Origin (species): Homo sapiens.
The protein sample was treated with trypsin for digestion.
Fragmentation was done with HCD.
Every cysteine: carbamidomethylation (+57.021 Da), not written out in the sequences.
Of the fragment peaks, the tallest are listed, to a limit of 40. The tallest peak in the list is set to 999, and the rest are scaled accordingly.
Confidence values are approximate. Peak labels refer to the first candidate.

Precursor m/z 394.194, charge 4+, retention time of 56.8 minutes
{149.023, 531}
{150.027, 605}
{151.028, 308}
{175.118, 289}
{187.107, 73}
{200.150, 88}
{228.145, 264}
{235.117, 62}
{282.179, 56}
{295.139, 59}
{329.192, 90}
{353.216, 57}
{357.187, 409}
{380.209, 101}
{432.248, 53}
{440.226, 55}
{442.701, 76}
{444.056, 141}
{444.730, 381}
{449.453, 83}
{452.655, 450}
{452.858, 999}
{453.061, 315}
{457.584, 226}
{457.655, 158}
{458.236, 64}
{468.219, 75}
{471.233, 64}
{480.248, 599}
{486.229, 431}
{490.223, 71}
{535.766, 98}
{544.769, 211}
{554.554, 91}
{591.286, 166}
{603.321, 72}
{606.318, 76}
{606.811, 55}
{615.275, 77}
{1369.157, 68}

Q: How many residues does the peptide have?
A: 13 residues in total.

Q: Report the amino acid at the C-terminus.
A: R, that is, arginine.

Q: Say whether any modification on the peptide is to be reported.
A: Yes, the peptide is modified: deamidation on Q3.

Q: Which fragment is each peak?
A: [(480.248, "y8(2+)"), (486.229, "b4"), (357.187, "b3"), (444.730, "y7(2+)"), (175.118, "y1"), (228.145, "b2"), (544.769, "y9(2+)"), (380.209, "y6(2+)"), (535.766, "y9-H2O(2+)"), (329.192, "a3"), (200.150, "a2"), (615.275, "b5"), (468.219, "b4-H2O"), (490.223, "y4"), (458.236, "a4")]

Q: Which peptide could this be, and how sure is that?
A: RAQ(deam)EEAERLEADR [firm, 99%]

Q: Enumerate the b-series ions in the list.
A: b2, b3, b4 and b5.